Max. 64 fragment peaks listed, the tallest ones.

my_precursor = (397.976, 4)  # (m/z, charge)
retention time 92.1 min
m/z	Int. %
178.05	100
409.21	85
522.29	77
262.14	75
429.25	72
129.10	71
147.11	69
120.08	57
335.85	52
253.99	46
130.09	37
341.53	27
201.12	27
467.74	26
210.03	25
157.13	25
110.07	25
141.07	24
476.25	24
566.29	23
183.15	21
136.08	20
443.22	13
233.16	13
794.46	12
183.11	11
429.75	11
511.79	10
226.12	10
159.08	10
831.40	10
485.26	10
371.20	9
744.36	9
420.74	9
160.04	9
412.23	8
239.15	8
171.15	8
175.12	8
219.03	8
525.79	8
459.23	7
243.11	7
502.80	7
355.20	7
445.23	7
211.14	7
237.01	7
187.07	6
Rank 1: VRDKLNNQVLFDK [99%]
Modifications: none
Monoisotopic mass: 1587.8733 Da
Share of listed intensity explained: 43%
Bond coverage: 6 of 12
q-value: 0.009
Protein's organism: Drosophila melanogaster
Neutral mass: 1587.875 Da
Ions assigned: y3 409.21 | y4 522.29 | y2 262.14 | y1-H2O 129.10 | y1 147.11 | b2-NH3++ 120.08 | y1-NH3 130.09 | b8-NH3++ 476.25 | b3 371.20 | b7++ 420.74 | b7-NH3++ 412.23 | b2-NH3 239.15 | b9-NH3++ 525.79 | b6-NH3++ 355.20

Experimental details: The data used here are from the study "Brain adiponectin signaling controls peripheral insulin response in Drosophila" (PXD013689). Biological source: Drosophila melanogaster. Conditions of this sample: material: whole larvae lysate; extract: anti-Myc immunoprecipitation. Protein digestion was performed with trypsin. Source instrument: Q Exactive.